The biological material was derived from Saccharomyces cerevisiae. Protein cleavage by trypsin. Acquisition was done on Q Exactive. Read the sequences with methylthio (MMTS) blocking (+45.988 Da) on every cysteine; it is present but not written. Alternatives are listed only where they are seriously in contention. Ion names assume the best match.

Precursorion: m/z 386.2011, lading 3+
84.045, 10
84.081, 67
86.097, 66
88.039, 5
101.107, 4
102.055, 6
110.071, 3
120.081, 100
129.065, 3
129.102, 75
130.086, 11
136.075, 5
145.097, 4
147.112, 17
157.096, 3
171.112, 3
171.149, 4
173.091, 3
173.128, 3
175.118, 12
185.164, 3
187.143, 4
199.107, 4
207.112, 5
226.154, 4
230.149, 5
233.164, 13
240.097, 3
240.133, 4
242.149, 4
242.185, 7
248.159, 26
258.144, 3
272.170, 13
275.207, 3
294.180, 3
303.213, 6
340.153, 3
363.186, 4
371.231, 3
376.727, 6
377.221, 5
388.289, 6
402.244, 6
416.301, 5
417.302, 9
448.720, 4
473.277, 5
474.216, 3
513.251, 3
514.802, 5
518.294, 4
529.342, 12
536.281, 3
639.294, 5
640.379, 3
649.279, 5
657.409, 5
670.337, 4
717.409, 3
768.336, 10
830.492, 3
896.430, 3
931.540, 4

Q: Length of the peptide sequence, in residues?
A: 9 residues long.

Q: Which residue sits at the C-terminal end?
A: Lysine [K].

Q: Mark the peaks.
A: 147.11 is y1; 248.16 is y2; 363.19 is y3; 639.29 is y5; 768.34 is y6; 896.43 is y7; 448.72 is y7(2+); 518.29 is b4; 129.10 is y1-H2O; 130.09 is y1-NH3; 230.15 is y2-H2O; 173.09 is y3-H2O(2+); 474.22 is y4-H2O; 233.16 is a2; 240.13 is internal KE-H2O; 242.19 is internal IK; 258.14 is internal KE; 84.05 is E-H2O immonium; 84.08 is K-NH3 immonium; 86.10 is L/I immonium; 88.04 is D immonium; 101.11 is K immonium; 102.06 is E immonium; 120.08 is F immonium

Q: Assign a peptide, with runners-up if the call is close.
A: FIKEFEDTK
Est. probability: 99%
Probably co-isolated: KPTLDDVLKK [z=3] - 226.15 is b2; 275.21 is y2; 388.29 is y3; 670.34 is b6; 717.41 is y6; 830.49 is y7; 931.54 is y8